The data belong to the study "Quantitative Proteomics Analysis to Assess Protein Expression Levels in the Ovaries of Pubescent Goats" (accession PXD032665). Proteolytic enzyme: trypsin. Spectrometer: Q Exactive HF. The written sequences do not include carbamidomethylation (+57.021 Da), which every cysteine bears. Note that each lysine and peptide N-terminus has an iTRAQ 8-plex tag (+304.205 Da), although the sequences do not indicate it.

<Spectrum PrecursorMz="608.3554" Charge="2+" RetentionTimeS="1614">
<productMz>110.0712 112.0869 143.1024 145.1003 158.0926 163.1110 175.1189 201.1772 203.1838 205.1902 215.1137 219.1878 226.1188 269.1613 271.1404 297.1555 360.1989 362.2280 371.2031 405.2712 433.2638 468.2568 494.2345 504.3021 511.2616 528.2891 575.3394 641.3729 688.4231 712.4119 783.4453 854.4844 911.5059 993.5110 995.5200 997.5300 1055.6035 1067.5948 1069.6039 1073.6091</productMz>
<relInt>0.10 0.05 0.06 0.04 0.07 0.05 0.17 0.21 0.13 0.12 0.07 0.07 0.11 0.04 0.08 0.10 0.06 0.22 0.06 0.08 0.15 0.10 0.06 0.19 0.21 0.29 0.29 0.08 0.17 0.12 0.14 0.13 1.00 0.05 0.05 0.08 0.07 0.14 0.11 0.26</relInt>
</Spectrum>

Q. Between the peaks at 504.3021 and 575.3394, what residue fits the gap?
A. Observed 71.0373, residue mass 71.0371, matched to alanine (A).

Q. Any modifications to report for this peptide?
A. No, nothing to report.

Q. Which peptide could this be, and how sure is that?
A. GAAALPAGAGR
How sure: 0.99

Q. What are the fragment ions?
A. 575.3394 -> b4, 528.2891 -> y6, 362.2280 -> b1, 511.2616 -> y6-NH3, 504.3021 -> b3, 688.4231 -> b5, 175.1189 -> y1, 433.2638 -> b2, 783.4453 -> y9, 854.4844 -> y10, 712.4119 -> y8, 226.1188 -> PAG internal, 297.1555 -> PAGA internal, 405.2712 -> a2, 641.3729 -> y7, 158.0926 -> y1-NH3, 215.1137 -> y2-NH3, 360.1989 -> y4, 112.0869 -> imm(R-NH3)

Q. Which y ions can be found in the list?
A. y1, y4, y6, y7, y8, y9 and y10.

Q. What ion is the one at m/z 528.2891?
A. It is y6 at m/z 528.2891: the last 6 residues (PAGAGR), charge 1+.

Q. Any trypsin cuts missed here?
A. It has none.

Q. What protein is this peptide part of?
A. Oxysterol-binding protein (OSBP, A0A452DT16), residues 326 to 336.